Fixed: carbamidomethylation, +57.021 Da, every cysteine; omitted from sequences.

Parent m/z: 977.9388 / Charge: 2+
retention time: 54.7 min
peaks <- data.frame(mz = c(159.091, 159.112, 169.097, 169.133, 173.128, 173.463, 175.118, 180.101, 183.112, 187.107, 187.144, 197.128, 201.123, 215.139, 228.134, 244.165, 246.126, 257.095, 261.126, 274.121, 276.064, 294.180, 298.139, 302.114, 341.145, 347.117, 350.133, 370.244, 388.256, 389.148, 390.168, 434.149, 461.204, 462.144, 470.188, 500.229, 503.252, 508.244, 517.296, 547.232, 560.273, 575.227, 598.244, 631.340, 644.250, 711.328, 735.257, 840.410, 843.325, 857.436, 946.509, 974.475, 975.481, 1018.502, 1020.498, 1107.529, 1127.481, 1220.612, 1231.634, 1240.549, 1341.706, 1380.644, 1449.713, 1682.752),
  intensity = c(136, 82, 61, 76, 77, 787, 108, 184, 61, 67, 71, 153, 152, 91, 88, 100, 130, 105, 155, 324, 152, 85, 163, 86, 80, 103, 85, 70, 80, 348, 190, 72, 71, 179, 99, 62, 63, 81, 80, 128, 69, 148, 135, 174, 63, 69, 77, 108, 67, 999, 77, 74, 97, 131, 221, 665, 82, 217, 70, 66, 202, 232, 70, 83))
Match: LCDWCISYPENEQLK
Match confidence: high, 99%
Next best: none found
PTMs: only the fixed ones
Elemental formula: C85H127N21O28S2
Theoretical neutral mass: 1953.8601 Da
Intensity explained: 58%
Backbone bonds with an ion: 10 of 14
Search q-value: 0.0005
Neutral mass: 1953.863 Da
Order not shown by the fragments: L1-C2, P9-E10, Q13-K15
Ions assigned: 159.091 (imm(W)), 173.128 (internal-IS-CO), 183.112 (internal-IS-H2O), 201.123 (internal-IS), 246.126 (a2), 274.121 (b2), 276.064 (internal-CD), 302.114 (internal-DW), 341.145 (internal-PEN), 347.117 (internal-WC), 370.244 (y3-H2O), 388.256 (y3), 389.148 (b3), 390.168 (internal-YPE), 462.144 (internal-CDW), 470.188 (internal-PENE), 517.296 (y4), 547.232 (a4), 575.227 (b4), 598.244 (internal-PENEQ), 631.340 (y5), 711.328 (internal-PENEQL), 735.257 (b5), 840.410 (y7-NH3), 857.436 (y7), 1020.498 (y8), 1107.529 (y9), 1220.612 (y10), 1380.644 (y11)

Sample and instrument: Digest: trypsin. MS2 spectra: HCD, acquired on Orbitrap Fusion.